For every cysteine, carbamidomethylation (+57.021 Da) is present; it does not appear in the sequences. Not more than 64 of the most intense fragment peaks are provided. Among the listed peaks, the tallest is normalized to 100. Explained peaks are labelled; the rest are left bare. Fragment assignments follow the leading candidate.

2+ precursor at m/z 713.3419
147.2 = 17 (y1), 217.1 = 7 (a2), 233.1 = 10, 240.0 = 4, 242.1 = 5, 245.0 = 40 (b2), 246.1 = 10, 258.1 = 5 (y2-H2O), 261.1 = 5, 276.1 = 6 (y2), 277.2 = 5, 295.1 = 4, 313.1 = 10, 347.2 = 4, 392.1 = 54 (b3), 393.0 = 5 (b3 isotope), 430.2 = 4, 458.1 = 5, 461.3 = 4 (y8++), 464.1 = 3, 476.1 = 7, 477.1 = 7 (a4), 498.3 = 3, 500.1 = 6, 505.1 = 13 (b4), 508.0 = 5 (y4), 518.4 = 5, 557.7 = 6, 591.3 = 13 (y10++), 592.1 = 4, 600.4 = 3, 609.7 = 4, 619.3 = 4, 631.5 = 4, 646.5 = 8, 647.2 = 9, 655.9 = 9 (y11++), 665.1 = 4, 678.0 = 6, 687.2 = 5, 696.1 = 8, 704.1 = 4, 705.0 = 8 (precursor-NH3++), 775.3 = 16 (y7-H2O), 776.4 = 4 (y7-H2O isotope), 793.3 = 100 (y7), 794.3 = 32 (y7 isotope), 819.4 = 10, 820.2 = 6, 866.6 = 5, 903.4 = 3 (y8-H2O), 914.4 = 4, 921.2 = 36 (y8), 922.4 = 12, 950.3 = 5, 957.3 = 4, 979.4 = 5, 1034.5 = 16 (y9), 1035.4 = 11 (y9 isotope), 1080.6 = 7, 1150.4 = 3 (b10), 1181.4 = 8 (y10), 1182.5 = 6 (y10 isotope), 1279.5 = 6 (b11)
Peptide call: DEFIKPGMTMEK
Estimated confidence: secure
Not ruled out: none
Calculated mass: 1424.6680 Da
Precursor error: +0.9 ppm
Matched intensity: 67%
Backbone bonds with an ion: 8 of 11
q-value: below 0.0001
Organism: Filifactor alocis

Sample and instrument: The biological material was derived from Filifactor alocis. Sample details: material: cells; medium: fastidious anaerobe agar; time: 3 days; extract: tryptic digest (PreOmics iST). The digest was prepared with trypsin. Fragmentation by HCD; spectra measured on Orbitrap Fusion. Expect fragment mass errors of up to 0.5 m/z.